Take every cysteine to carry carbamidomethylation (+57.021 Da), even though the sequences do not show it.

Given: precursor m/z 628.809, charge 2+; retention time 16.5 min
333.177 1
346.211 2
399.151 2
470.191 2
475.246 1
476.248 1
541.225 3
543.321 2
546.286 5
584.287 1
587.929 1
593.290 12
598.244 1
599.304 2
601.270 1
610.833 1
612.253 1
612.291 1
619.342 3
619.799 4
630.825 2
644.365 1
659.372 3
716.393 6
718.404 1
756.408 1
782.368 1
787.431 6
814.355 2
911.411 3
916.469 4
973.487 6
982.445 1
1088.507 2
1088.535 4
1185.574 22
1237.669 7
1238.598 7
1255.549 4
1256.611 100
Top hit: APDGEAGLAEAQK
Confidence: 99%
Mods: none
Molecular formula: C52H85N15O21
Calculated mass: 1255.6044 Da
Matched intensity: 82%
Bond coverage: 11 of 12
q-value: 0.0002
Organism: Caulobacter vibrioides
Measured neutral mass: 1255.603 Da
Specificity: one end was not made by the enzyme
Peaks accounted for:
mz,ion
346.211,y3
399.151,internal PDGE
470.191,b5
475.246,y4
541.225,b6
546.286,y5
584.287,y12-H2O 2+
593.290,y12 2+
598.244,b7
619.799,p-H2O 2+
659.372,y6
716.393,y7
782.368,b9
787.431,y8
911.411,b10
916.469,y9
973.487,y10
982.445,b11
1088.535,y11
1185.574,y12
1256.611,p

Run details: Sample origin: Caulobacter vibrioides NA1000. The sample: strain: NA1000; medium: PYE. The proteins were cleaved with trypsin. Acquired on timsTOF Pro.